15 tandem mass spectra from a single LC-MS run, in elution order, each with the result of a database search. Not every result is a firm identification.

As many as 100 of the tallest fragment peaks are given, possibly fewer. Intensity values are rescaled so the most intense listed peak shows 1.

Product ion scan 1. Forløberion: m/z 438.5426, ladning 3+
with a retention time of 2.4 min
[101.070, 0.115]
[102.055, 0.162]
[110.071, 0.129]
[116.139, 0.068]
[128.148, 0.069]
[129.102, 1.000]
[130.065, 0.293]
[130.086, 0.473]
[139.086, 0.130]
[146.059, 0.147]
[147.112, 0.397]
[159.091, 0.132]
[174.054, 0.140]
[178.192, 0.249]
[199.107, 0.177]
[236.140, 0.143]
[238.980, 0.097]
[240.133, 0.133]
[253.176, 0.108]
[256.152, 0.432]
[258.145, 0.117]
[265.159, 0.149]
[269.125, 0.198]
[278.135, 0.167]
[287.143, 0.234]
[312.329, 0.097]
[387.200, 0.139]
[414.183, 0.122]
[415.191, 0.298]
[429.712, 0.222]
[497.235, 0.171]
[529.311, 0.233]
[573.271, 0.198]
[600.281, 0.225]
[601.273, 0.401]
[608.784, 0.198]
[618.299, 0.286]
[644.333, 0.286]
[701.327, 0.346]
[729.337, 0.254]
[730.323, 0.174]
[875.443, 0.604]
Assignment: unidentified

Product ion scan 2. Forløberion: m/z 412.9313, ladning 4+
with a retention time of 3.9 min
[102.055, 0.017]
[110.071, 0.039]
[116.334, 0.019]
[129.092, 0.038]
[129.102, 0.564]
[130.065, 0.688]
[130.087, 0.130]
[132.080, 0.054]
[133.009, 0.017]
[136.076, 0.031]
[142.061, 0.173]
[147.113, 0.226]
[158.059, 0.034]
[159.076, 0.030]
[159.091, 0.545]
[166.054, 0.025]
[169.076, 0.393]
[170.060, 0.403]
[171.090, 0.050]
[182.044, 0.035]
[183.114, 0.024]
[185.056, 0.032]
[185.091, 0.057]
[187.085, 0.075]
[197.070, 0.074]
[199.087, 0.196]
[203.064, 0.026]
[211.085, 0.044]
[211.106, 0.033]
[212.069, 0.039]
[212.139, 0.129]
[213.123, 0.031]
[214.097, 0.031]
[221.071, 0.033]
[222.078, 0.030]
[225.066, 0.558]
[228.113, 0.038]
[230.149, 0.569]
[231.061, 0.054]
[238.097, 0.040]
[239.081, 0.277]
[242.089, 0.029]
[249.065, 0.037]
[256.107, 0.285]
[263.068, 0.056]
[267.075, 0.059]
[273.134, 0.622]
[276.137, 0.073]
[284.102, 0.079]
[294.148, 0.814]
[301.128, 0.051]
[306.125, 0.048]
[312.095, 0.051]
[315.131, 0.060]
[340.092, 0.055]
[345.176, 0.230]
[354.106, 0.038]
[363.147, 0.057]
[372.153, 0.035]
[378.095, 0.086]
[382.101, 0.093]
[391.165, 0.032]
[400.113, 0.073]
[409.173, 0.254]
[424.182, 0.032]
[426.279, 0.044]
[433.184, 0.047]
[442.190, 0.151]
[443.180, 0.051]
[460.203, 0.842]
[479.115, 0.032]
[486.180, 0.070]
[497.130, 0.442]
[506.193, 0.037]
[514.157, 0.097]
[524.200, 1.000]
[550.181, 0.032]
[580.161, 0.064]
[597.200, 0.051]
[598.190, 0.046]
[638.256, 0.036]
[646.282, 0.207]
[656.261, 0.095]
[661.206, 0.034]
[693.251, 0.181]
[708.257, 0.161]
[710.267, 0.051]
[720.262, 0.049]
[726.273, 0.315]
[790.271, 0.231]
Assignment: none found

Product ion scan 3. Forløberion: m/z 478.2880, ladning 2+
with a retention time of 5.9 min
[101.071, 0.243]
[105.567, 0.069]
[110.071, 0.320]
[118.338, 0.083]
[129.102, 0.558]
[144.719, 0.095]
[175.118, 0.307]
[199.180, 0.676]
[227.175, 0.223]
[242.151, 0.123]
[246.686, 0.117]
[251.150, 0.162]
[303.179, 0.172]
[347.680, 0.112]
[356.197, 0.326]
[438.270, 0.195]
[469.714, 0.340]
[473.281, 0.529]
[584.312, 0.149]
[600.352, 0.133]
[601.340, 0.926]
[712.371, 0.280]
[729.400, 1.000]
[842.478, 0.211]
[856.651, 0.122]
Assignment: LLQQGLQR
Conf.: 85%
Alternative assignments: LLQQALNR, probability 10%
Elemental formula: C41H74N14O12
Ions assigned, assuming the first: 101.071 imm Q, 175.118 y1+, 199.180 a2+, 227.175 b2+, 242.151 int. LQ, 303.179 y2+, 473.281 y4+, 584.312 y5-NH3+, 601.340 y5+, 712.371 y6-NH3+, 729.400 y6+, 842.478 y7+

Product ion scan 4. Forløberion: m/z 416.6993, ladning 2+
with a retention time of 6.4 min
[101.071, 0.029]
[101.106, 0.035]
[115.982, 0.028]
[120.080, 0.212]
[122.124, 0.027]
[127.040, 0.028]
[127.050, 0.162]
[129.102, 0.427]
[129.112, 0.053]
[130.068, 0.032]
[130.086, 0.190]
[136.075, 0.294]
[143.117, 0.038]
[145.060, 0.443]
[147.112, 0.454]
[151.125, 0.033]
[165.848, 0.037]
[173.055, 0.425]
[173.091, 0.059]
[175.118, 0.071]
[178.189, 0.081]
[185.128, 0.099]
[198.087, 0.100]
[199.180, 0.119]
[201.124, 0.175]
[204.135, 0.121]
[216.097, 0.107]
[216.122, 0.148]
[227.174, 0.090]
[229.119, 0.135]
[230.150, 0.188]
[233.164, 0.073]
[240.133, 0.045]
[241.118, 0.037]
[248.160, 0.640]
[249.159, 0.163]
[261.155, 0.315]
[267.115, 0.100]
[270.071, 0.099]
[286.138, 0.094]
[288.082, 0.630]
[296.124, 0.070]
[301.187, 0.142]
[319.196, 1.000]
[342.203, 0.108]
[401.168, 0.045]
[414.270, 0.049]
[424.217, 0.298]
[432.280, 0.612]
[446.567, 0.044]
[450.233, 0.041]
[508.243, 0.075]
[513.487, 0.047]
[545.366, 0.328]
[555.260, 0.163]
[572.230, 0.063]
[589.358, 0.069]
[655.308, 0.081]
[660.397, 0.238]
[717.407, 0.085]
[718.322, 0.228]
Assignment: no reliable match

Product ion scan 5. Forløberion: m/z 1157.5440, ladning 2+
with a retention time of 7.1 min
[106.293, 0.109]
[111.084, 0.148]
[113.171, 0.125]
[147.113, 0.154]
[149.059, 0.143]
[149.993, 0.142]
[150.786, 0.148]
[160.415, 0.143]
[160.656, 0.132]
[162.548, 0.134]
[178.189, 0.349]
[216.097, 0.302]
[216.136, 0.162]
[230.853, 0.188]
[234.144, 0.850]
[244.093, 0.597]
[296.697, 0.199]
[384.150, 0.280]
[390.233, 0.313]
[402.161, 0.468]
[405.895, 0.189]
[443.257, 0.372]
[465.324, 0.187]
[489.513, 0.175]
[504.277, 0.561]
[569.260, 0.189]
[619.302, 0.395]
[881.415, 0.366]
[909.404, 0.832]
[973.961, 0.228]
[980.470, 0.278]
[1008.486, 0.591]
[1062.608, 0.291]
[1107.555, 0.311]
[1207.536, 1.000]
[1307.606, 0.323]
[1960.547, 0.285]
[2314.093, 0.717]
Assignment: unknown

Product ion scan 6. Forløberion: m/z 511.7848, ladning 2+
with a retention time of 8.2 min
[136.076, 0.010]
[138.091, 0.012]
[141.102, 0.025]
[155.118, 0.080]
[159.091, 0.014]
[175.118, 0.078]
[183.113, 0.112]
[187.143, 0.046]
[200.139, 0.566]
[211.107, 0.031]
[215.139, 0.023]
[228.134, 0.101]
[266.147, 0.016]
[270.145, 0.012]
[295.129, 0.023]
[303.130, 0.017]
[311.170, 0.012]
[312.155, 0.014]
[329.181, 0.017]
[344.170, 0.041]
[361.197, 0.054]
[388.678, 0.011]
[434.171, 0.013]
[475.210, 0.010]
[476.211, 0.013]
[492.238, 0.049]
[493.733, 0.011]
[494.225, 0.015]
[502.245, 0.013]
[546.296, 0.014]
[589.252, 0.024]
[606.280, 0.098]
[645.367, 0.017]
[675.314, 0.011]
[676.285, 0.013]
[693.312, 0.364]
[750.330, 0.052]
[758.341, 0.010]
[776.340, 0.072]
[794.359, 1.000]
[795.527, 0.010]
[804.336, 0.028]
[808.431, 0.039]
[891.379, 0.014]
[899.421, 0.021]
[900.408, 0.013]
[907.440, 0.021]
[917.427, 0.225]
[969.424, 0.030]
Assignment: no peptide assigned

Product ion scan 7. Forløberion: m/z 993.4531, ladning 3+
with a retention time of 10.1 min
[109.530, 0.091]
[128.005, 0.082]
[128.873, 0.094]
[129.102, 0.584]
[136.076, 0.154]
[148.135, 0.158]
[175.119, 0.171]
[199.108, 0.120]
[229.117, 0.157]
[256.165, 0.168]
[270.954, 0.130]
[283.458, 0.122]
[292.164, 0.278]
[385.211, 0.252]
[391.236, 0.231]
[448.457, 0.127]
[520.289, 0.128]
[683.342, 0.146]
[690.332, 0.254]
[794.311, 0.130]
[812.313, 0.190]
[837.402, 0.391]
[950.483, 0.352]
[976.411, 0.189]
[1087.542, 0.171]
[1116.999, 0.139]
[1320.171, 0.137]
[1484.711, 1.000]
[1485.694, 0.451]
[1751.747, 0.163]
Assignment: YKVEYPTM(ox)YSTDPENGHIFNC(cam)IQR
Conf.: 90%
Elemental formula: C131H192N34O42S2
Ions assigned: 136.076 imm Y, 175.119 y1+, 199.108 int. PT, 229.117 int. VE, 292.164 b2+, 391.236 b3+, 683.342 b5+, 690.332 y5+, 837.402 y6+, 950.483 y7+, 1087.542 y8+, 1484.711 y12+

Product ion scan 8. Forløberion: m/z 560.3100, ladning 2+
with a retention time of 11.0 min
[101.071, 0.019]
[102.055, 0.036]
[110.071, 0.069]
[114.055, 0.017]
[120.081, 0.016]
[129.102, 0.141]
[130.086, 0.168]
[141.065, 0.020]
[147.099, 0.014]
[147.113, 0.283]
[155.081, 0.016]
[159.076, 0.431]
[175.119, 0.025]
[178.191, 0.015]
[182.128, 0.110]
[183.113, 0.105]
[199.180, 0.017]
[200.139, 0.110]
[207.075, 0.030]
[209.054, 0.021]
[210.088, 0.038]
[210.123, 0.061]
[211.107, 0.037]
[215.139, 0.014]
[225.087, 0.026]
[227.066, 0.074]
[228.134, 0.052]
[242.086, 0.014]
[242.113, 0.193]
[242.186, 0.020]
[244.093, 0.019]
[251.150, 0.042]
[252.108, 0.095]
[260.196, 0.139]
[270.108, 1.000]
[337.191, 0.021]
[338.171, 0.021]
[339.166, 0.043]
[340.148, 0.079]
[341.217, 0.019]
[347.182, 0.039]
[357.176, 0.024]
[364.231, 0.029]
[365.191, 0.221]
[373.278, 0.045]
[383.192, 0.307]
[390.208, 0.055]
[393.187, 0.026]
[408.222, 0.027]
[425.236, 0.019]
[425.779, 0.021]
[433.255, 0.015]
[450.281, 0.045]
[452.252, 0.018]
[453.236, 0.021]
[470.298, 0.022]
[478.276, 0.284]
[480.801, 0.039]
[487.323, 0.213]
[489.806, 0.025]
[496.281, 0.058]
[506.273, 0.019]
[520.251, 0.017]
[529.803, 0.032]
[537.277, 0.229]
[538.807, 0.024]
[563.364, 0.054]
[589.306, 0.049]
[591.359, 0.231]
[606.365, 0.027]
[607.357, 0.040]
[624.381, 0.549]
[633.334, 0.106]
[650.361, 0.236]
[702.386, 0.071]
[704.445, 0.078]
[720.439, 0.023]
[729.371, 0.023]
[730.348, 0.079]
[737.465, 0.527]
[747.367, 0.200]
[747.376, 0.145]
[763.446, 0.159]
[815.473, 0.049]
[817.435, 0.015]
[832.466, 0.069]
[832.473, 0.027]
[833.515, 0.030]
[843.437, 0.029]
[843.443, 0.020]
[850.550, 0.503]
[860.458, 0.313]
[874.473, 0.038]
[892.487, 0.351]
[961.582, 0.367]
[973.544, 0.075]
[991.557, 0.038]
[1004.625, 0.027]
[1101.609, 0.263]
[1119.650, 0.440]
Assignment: QVELLFNTR
Conf.: 98%
Elemental formula: C50H82N14O15
Ions assigned: 101.071 a1+, 102.055 imm E, 120.081 imm F, 175.119 y1+, 200.139 a2+, 210.123 b2-H2O+, 211.107 b2-NH3+, 228.134 b2+, 339.166 b3-H2O+, 340.148 b3-NH3+, 357.176 b3+, 390.208 y3+, 452.252 b4-H2O+, 453.236 b4-NH3+, 496.281 y8++, 520.251 y4-NH3+, 537.277 y4+, 633.334 y5-NH3+, 650.361 y5+, 763.446 y6+, 874.473 y7-H2O+, 892.487 y7+, 973.544 y8-H2O+, 991.557 y8+

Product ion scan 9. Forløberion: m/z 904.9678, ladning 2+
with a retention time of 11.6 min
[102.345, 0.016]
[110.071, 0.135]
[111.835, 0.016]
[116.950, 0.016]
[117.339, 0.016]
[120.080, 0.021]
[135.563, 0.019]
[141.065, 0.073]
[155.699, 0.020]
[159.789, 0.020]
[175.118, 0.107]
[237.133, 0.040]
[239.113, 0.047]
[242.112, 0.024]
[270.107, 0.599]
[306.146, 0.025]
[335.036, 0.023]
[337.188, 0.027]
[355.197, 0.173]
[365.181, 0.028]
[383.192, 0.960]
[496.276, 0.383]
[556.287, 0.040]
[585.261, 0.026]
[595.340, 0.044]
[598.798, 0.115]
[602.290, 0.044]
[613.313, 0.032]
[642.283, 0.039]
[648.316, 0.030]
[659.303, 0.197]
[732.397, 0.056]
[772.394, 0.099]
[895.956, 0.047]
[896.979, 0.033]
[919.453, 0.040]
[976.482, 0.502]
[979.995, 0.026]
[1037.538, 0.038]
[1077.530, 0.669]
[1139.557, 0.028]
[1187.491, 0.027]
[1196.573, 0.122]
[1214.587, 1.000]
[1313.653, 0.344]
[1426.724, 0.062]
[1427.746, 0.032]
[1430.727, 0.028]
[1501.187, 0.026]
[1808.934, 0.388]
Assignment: not identified

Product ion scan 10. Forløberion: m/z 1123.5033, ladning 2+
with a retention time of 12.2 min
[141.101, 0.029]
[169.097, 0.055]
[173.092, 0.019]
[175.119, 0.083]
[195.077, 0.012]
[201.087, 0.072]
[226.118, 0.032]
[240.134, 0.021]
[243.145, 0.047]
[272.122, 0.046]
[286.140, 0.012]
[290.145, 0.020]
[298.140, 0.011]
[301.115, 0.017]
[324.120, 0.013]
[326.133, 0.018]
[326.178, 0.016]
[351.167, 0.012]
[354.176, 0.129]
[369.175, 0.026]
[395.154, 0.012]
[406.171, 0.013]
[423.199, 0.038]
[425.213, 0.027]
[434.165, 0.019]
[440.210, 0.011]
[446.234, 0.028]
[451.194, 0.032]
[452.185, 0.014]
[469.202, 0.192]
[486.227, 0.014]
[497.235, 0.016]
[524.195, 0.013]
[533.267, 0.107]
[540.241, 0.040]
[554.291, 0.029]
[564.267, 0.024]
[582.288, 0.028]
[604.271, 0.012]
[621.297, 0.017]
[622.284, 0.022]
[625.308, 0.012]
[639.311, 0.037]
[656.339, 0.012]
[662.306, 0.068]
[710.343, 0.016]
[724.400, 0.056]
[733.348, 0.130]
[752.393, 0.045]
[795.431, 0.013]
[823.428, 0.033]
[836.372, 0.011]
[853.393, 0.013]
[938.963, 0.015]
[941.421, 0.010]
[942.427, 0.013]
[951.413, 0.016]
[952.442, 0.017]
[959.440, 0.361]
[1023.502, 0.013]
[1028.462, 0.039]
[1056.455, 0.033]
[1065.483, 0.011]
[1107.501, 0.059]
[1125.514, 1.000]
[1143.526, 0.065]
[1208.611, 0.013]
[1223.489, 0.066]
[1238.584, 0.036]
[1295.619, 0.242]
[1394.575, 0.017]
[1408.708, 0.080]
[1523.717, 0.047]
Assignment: no peptide assigned

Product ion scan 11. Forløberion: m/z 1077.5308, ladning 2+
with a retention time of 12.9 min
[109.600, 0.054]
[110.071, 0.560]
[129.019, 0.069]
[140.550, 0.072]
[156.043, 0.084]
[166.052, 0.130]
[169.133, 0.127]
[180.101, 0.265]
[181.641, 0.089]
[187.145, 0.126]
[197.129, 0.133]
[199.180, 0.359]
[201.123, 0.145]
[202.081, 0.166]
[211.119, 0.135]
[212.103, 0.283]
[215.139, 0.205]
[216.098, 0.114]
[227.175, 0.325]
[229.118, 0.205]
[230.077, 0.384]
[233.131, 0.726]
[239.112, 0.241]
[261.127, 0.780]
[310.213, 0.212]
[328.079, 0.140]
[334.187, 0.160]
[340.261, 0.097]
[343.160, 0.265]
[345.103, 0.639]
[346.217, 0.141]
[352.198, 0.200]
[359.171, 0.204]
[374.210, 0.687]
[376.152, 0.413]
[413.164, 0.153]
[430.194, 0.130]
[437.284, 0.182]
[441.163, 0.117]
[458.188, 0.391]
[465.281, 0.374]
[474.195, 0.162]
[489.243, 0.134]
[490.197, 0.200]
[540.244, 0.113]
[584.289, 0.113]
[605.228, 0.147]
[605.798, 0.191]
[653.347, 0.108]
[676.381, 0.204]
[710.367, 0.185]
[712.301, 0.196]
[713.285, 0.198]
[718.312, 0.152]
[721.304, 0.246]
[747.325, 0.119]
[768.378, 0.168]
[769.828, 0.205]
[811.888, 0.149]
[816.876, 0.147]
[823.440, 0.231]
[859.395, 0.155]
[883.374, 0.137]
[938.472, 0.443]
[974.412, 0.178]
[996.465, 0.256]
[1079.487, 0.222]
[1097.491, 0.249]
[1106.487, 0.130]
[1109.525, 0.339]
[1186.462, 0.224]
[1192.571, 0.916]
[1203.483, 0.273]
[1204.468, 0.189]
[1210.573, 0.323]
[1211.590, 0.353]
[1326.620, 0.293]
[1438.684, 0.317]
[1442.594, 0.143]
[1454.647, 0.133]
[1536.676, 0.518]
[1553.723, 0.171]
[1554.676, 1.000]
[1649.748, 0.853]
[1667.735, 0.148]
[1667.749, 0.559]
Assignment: unknown

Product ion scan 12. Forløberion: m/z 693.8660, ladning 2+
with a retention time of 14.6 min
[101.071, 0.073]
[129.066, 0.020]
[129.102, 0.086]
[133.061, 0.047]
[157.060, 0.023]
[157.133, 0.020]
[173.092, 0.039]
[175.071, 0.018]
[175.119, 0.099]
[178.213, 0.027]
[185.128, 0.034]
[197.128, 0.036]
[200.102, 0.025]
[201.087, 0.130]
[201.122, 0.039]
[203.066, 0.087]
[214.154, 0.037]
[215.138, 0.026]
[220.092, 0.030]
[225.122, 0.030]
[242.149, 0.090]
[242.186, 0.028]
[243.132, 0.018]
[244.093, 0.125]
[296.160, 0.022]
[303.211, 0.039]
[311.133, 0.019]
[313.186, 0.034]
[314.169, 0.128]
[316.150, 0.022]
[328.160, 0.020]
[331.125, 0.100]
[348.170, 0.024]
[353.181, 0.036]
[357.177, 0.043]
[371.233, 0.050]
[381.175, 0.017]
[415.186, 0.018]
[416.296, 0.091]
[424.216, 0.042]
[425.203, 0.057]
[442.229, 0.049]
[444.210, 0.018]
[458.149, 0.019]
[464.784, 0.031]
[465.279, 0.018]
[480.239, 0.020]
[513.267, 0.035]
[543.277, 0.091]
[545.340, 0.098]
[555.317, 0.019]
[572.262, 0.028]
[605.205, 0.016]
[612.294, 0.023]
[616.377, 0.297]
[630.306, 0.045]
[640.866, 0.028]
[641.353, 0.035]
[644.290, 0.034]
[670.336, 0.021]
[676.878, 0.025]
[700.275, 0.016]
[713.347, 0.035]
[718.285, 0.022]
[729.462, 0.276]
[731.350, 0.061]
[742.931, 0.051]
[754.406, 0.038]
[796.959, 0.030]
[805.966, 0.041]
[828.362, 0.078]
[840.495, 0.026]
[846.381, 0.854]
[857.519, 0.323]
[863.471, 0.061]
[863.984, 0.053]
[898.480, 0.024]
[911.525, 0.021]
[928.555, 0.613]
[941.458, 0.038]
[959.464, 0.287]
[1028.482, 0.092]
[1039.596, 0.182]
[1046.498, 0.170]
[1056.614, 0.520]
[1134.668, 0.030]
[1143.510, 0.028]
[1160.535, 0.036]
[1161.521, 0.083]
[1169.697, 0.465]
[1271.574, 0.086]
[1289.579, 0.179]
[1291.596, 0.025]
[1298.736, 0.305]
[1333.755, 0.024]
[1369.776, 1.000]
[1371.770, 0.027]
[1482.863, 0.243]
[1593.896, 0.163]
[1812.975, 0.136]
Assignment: not identified

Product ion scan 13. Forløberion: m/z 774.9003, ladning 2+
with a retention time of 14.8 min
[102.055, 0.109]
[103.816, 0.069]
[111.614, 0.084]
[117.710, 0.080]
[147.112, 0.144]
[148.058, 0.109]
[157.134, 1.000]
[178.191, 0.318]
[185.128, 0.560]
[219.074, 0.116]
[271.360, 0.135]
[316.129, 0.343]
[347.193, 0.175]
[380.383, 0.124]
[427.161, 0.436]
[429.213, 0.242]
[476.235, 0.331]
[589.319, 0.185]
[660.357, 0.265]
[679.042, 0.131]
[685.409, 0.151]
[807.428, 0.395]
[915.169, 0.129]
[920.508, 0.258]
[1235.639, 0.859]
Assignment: unassigned

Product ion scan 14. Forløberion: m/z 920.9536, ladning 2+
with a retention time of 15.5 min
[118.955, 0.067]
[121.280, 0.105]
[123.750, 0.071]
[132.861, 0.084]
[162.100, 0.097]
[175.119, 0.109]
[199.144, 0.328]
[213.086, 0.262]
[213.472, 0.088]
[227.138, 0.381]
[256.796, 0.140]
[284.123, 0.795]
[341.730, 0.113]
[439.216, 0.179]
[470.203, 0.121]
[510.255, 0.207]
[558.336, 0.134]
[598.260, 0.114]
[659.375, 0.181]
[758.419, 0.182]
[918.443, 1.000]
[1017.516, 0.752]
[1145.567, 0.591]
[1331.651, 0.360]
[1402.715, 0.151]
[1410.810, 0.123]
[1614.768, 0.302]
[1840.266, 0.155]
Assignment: no peptide assigned

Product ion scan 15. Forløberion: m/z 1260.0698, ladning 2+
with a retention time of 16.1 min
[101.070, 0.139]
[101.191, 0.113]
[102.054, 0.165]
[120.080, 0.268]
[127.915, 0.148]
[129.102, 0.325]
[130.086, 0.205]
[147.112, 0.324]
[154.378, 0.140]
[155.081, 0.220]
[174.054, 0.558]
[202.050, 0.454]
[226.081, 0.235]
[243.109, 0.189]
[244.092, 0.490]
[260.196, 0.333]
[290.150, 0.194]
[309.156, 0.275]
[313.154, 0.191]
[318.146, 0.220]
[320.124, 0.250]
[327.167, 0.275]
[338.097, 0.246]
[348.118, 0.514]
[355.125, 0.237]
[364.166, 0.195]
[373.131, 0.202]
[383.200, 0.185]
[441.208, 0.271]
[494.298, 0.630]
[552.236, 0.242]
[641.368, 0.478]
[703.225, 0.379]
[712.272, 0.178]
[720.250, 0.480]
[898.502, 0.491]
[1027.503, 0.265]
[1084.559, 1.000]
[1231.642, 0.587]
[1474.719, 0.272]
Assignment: no confident match

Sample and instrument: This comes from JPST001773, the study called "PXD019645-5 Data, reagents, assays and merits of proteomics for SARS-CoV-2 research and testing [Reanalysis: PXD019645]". For digestion, trypsin was used. The experiment used Orbitrap Fusion Lumos as its mass spectrometer.